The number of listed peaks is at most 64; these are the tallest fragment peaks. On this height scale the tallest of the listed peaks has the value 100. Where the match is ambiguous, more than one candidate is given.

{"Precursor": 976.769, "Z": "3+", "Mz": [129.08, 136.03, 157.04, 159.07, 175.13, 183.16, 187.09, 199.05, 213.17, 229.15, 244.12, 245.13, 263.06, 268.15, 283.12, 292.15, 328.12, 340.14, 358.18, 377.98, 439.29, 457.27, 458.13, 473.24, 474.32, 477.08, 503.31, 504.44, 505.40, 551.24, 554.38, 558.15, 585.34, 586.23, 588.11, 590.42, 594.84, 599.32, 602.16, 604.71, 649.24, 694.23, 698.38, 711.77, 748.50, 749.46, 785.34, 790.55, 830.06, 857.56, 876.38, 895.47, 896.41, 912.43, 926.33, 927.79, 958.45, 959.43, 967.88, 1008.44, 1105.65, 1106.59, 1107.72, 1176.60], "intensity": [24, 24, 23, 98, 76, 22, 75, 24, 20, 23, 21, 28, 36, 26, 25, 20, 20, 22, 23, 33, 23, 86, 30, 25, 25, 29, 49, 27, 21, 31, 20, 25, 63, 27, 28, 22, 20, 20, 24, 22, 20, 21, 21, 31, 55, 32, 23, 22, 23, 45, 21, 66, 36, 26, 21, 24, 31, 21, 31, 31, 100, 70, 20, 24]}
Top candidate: no confident match
Measured neutral mass: 2927.285 Da

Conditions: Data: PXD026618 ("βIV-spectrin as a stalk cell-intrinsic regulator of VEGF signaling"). Sample from Mus musculus. Sample details: material: endothelial cells. Acquired on Orbitrap Fusion Lumos. MS2 resolution: low (0.5 m/z tolerance).